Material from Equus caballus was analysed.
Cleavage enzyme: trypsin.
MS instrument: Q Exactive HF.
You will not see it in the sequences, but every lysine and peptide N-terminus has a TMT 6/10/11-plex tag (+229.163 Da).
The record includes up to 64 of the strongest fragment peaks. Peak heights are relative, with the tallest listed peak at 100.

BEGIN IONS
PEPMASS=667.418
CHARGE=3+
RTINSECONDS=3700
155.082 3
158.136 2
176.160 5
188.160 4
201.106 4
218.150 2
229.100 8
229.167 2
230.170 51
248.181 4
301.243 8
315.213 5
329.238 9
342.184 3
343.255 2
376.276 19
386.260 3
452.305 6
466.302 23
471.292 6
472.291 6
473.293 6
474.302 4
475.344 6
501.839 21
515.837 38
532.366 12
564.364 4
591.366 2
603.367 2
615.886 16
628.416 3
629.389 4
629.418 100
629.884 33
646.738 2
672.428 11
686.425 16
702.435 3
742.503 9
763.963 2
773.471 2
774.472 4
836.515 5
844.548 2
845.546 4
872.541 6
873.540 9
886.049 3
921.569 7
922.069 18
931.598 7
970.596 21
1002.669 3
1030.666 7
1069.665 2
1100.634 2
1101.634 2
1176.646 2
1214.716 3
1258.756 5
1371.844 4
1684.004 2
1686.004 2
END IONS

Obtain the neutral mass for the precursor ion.
1999.232 Da, where the mass equals 3 times (m/z − 1.00728).

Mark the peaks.
376.28,y1 +K
475.34,y2 +V
532.37,y3 +G
629.42,y4 +P
315.21,y4^2
742.50,y5 +I
873.54,y6 +M
970.60,y7 +P
1069.67,y8 +V
836.52,y12^2
329.24,b1 +V
386.26,b2 +G
473.29,b3 +S
931.60,b5 +TK
466.30,b5^2
1030.67,b6 +V
515.84,b6^2
564.36,b7^2 +P
1258.76,b8 +M
629.88,b8^2
1371.84,b9 +I
686.43,b9^2
301.24,a1
1002.67,a6
155.08,internal-PG
201.11,internal-PM-CO
229.10,internal-PM
342.18,internal-PMI
603.37,internal-GSTK
230.17,tag ion
474.30,b3+i

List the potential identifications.
VGSTKVPMIPGVK, 99%